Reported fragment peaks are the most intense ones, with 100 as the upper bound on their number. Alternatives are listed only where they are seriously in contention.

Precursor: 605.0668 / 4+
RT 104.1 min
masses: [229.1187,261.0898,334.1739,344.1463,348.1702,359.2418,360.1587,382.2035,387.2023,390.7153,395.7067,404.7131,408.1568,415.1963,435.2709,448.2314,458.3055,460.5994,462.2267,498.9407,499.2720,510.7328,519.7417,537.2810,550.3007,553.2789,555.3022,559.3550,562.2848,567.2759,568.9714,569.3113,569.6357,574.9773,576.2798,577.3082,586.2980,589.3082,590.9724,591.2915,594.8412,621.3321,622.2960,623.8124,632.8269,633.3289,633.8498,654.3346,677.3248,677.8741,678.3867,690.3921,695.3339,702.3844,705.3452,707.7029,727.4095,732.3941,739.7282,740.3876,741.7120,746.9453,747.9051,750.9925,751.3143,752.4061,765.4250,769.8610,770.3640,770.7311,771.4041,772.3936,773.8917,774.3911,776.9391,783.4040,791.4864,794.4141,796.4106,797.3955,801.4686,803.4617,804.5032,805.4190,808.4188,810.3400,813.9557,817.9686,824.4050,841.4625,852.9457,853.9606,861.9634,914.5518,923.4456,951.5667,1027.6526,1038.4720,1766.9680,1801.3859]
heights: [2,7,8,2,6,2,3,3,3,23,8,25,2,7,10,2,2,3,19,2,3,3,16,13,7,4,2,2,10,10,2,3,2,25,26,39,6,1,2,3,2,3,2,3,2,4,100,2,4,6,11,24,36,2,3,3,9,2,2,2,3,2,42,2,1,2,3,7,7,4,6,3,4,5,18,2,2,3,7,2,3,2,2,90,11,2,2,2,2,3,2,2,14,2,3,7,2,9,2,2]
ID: SIHQ[Deamidated]EVLDDLLDSAYSEIIKK (confidence 80%); else another sequence or form (confidence 20%)
Identified fragments:
y11^2: 633.8498
y14^2: 805.4190
y13^2: 747.9051
y10^2: 577.3082
b6: 695.3339
b10^2: 576.2798
y15^3: 574.9773
b7^2: 404.7131
y12^2: 690.3921
b8^2: 462.2267
b9^2: 519.7417
y15^2: 861.9634
y14^3: 537.2810
b7: 808.4188
b10-18^2: 567.2759
b9: 1038.4720
b7-18^2: 395.7067
y14-18^2: 796.4106
b6^2: 348.1702
b11^2+i: 633.3289
b6-18: 677.3248
b11-18^2: 623.8124
y12^3: 460.5994
y13^3+i: 499.2720
b9-18^2: 510.7328
b8: 923.4456
b11^2: 632.8269
y13^3: 498.9407
int(EV): 229.1187
int(LDD): 344.1463

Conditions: Sample conditions: organism: acid mine drainage microbial community; material: biofilm; time: time point 0; setting: laboratory bioreactor, 40 °C, aerobic. The proteins had been digested by trypsin. For these measurements the instrument was LTQ Orbitrap Velos and fragmentation was done by CID.